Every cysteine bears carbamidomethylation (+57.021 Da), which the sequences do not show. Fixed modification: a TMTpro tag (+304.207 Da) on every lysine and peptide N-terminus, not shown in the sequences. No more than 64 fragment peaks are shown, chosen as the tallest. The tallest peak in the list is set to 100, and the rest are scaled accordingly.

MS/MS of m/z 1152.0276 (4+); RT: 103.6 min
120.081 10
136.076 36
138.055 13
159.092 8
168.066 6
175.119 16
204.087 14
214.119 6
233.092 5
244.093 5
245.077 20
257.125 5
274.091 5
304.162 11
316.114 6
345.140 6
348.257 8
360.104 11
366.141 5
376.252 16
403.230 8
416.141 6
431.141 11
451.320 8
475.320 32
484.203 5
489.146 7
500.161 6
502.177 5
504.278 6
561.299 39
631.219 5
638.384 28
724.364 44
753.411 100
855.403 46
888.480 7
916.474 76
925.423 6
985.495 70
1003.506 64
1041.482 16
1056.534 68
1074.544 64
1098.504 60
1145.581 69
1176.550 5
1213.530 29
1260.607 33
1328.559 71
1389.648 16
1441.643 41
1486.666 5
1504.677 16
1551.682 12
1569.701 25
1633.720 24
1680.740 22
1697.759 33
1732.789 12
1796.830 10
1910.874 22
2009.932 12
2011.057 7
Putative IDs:
- AVYDYSAADEDEVSFQDGDTIVNVQQIDDGWMYGTVER (secure)
Modifications: only the fixed ones
Molecular formula: C194[13C]7H295N47[15N]2O73S
Calculated mass: 4604.0774 Da
Precursor error: +0.8 ppm
Bonds covered: 30 of 37
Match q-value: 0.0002
From protein: LIM and SH3 domain protein 1 (Lasp1, Q99MZ8)
Location: 211-248
Measured neutral mass: 4604.081 Da
Peak identities: 120.081 -> imm. F, 136.076 -> imm. Y, 159.092 -> imm. W, 175.119 -> y1, 214.119 -> int. VN, 244.093 -> int. QD, 245.077 -> int. DE, 257.125 -> int. QQ, 304.162 -> y2, 316.114 -> int. ADE, 345.140 -> int. SAAD, 348.257 -> a1, 360.104 -> int. DED, 376.252 -> b1, 403.230 -> y3, 416.141 -> int. QDGD, 431.141 -> int. ADED, 475.320 -> b2, 489.146 -> int. DEDE, 504.278 -> y4, 561.299 -> y5, 638.384 -> b3, 724.364 -> y6, 753.411 -> b4, 855.403 -> y7, 888.480 -> a5, 916.474 -> b5, 985.495 -> b6-H2O, 1003.506 -> b6, 1041.482 -> y8, 1056.534 -> b7-H2O, 1074.544 -> b7, 1098.504 -> y9, 1145.581 -> b8, 1213.530 -> y10, 1260.607 -> b9, 1328.559 -> y11, 1389.648 -> b10, 1441.643 -> y12, 1504.677 -> b11, 1551.682 -> y13-H2O, 1569.701 -> y13, 1633.720 -> b12, 1680.740 -> y14-NH3, 1697.759 -> y14, 1732.789 -> b13, 1796.830 -> y15, 1910.874 -> y16, 2009.932 -> y17

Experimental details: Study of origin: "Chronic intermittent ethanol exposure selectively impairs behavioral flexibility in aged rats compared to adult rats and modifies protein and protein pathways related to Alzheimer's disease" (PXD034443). The specimen is from Rattus norvegicus. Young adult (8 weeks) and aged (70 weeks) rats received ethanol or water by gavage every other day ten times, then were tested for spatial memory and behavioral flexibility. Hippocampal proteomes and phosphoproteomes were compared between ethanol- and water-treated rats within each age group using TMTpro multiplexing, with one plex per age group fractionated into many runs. Digest: trypsin. Note that the instrument was Q Exactive HF.